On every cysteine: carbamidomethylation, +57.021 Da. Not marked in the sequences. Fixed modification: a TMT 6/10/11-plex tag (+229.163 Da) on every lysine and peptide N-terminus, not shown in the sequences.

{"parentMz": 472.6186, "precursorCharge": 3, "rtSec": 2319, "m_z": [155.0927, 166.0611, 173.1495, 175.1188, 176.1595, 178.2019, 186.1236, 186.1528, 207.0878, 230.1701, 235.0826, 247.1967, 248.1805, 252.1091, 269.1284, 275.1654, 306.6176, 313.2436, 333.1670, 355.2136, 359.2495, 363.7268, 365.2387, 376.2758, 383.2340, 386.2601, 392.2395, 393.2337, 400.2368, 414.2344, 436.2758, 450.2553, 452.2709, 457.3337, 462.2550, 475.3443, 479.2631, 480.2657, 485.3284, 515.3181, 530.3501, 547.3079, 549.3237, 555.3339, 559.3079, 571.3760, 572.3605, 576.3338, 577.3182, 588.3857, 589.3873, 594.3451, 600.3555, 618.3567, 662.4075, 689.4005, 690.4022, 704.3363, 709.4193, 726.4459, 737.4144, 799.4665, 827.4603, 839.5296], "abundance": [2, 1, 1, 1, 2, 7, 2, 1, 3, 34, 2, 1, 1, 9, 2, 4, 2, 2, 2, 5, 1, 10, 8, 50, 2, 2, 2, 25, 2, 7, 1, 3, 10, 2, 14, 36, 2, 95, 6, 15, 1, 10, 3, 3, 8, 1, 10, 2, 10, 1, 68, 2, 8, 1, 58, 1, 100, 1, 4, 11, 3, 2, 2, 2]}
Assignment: YSPLHNVK
How sure: confident
Modified residues: only the fixed ones
Formula: C60[13C]8H108N14[15N]2O16
Explained intensity: 85%
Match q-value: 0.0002
Protein match: Prolyl endopeptidase (Prep, Q9QUR6)
Residues the ladder does not order: none
Explained peaks:
ion	m/z
cleaved tag	230.1701
HN internal	252.1091
y4-17(2+)	355.2136
y1-17	359.2495
y4(2+)	363.7268
a1	365.2387
y1	376.2758
b1	393.2337
b5(2+)	414.2344
a2	452.2709
y2-18	457.3337
b2-18	462.2550
y2	475.3443
b2	480.2657
a3	549.3237
b3-18	559.3079
y3-18	571.3760
y3-17	572.3605
b3	577.3182
y3	589.3873
a4	662.4075
b4	690.4022
y4-17	709.4193
y4	726.4459
a5	799.4665
b5	827.4603
y5	839.5296

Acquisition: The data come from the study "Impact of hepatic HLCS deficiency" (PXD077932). The sample was taken from Mus musculus. Sample details: run type: fraction series; material: liver; genotype: Hlcs floxed; time: 24 h fasted; tmt mix: eGFP-injected control and iCre-injected Hlcs liver knockout; fraction: 10. The peptides result from digestion with trypsin. MS2 spectra: HCD, acquired on Orbitrap Fusion Lumos.